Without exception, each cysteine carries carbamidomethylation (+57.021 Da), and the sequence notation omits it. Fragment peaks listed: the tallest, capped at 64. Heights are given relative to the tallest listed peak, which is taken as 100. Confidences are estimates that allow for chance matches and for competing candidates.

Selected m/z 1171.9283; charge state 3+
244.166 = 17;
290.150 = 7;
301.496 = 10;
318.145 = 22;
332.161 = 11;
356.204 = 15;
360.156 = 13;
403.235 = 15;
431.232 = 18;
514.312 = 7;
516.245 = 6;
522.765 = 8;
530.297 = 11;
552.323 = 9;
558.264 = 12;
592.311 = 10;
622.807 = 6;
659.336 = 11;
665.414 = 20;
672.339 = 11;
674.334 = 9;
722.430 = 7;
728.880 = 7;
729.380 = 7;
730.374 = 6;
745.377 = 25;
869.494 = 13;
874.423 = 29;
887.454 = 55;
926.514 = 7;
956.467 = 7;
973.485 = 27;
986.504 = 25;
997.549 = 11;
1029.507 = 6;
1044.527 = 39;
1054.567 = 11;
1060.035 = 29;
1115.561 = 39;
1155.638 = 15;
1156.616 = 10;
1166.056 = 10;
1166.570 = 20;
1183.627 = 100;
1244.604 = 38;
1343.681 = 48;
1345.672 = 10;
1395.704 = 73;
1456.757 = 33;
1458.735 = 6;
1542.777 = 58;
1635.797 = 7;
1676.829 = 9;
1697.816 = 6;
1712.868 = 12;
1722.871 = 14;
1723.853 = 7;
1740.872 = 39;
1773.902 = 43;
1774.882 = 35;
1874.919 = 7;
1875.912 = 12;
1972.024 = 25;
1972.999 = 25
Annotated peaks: y2+ +PK 244.166; y4+ +RN 514.312; y5+ +C 674.334; y6+ +A 745.377; y7+ +E 874.423; y8+ +V 973.485; y9+ +A 1044.527; y9++ 522.765; y10+ +A 1115.561; y11+ +E 1244.604; y11++ 622.807; y12+ +V 1343.681; y12++ 672.339; y13+ +I 1456.757; y13++ 728.880; y15+ +GY 1676.829; y16+ +P 1773.902; y16++ 887.454; y17+ +T 1874.919; y18+ +P 1972.024; y18++ 986.504; y19++ +F 1060.035; y21++ +PD 1166.056; b4+ 356.204; b6+ +PV 552.323; b7+ +I 665.414; b8+ +G 722.430; b9+ +F 869.494; b10+ +G 926.514; b11+ +A 997.549; b12+ +G 1054.567; b13+ +E 1183.627; b13++ 592.311; b15+ +PD 1395.704; b16+ +F 1542.777; b18+ +PT 1740.872; b21++ +PGY 1029.507; b32++ 1635.797; y8-NH3+ 956.467; y33-H2O++ 1712.868; b18-H2O+ 1722.871; b18-NH3+ 1723.853; PGY internal 318.145; PDF internal 360.156; PTPGY internal 516.245; PGYIV internal 530.297; PGYIVE internal 659.336; y13++ M+1 729.380; y17+ M+1 1875.912
Candidate sequences:
1. AAGRPVIGFGAGEPDFPTPGYIVEAAVEACRNPK, 99%
Modifications: only the fixed ones; Mass error: +3.4 ppm; Explained intensity: 84%; Bond coverage: 25 of 33; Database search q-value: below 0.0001

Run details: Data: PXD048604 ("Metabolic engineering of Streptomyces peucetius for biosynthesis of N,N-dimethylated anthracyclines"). Organism: Streptomyces peucetius subsp. caesius. The industrial Streptomyces peucetius strain G001 was engineered with aclarubicin and rhodomycin pathway genes and a dnrS deletion to produce N,N-dimethylated anthracyclines. Label-free quantitative proteomics of the engineered strain MAG304, grown in E1 medium and harvested after 2, 3 or 4 days, was used to check whether the P450 DoxA is abundant enough. Digestion protease: trypsin. Spectra from Q Exactive HF, fragmentation method HCD.